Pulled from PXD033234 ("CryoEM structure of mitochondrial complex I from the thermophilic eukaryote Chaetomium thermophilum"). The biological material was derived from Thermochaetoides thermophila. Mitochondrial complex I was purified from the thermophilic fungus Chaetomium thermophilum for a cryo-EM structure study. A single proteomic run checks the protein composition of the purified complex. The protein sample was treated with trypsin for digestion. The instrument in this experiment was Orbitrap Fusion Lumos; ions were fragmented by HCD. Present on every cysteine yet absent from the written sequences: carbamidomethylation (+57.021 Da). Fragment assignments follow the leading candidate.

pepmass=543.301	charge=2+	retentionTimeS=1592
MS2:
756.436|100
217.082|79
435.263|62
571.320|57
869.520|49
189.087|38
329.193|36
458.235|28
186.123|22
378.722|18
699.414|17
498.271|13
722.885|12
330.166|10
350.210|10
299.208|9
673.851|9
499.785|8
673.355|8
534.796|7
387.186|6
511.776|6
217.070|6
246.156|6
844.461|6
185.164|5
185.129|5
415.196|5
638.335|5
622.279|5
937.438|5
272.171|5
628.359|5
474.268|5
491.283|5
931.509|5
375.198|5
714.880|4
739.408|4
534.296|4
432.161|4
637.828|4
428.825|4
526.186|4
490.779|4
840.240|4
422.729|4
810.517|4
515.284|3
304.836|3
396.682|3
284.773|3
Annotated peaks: 272.171 (y2), 329.193 (y3), 458.235 (y4), 571.320 (y5), 699.414 (y6), 350.210 (y6 2+), 756.436 (y7), 378.722 (y7 2+), 869.520 (y8), 435.263 (y8 2+), 499.785 (y9 2+), 217.082 (b2), 330.166 (b3), 387.186 (b4), 515.284 (b5), 490.779 (y9-H2O 2+), 189.087 (a2), 534.296 (prec-H2O 2+), 186.123 (GK internal), 299.208 (LGK internal), 491.283 (y9-H2O 2+ iso1)
Possible identities:
1. SELGKLEGPR: 99%
PTMs: none; Formula: C46H80N14O16; Calculated monoisotopic mass: 1084.5877 Da; Matched intensity: 77%; Cleavages seen: 8 of 9; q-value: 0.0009; Protein match: Endoplasmic oxidoreductin-1 (CTHT_0058530, G0SCV7); Organism: Chaetomium thermophilum; Cleavage: one end was not made by the enzyme; Order taken from the database: P9-R10